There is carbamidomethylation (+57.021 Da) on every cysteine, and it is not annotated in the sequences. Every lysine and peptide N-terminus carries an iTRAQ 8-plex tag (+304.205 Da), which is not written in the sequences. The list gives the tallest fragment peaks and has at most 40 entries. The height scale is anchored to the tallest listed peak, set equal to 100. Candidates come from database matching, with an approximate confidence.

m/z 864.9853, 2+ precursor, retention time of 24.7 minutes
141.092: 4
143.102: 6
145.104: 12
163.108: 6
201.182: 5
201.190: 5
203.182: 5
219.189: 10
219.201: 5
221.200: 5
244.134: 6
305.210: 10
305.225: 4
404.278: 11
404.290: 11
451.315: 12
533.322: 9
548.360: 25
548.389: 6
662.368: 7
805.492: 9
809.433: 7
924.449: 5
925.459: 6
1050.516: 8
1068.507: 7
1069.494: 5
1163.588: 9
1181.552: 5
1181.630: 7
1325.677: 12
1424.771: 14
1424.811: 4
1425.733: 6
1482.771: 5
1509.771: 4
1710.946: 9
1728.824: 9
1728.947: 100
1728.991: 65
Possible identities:
1. VEEFDGSLPK (almost certain, 99%)
Mods: only the fixed ones
Error: +0.3 ppm
Matched intensity: 50%
Cleavages seen: 8 of 9
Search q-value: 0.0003
Observed mass: 1727.956 Da
Residues whose order the peaks leave open: G6-S7
Assigned peaks: y1+ (451.315) | y2+ (548.360) | y5+ (805.492) | y9+ (1325.677) | b1+ (404.278) | b2+ (533.322) | b3+ (662.368) | b4+ (809.433) | b5+ (924.449) | b7+ (1068.507) | b7-H2O+ (1050.516) | b8-H2O+ (1163.588) | precursor+ (1728.947) | whole tag (305.210)

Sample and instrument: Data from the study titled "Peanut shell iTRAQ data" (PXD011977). Taxonomy: Arachis hypogaea. Recorded for this sample: run type: fraction series; material: shell; extract: high-pH reversed-phase peptide fraction; itraq channels: mixed treatment conditions. The protease here was trypsin. Mass spectrometer used: TripleTOF 5600.